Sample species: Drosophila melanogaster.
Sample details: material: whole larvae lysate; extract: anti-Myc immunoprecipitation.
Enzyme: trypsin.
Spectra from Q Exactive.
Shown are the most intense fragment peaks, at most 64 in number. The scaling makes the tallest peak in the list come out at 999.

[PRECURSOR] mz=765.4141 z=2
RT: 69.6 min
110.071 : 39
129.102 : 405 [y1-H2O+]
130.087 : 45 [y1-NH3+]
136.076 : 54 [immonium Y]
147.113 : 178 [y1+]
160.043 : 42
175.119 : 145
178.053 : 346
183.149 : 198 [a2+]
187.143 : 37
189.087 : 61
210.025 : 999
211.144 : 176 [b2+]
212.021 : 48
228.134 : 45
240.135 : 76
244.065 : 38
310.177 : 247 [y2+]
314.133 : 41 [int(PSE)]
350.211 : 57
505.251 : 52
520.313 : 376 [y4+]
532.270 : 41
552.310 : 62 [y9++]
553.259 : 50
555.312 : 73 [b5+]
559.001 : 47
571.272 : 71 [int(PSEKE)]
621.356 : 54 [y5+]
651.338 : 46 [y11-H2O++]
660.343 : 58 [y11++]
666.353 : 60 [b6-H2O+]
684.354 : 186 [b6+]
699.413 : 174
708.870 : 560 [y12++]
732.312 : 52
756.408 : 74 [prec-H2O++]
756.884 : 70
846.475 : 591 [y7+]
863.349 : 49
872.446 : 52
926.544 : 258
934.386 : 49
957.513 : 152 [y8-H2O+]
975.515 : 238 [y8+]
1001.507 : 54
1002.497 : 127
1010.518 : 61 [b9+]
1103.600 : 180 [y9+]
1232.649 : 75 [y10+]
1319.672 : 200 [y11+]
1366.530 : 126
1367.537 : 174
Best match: LPSEKEPQTPLYK, 0.99
PTMs: none; Calculated monoisotopic mass: 1528.8137 Da; Precursor error: -0.0 ppm; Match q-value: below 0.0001; Protein's organism: Drosophila melanogaster; Residues whose order the peaks leave open: P7-Q8, P10-L11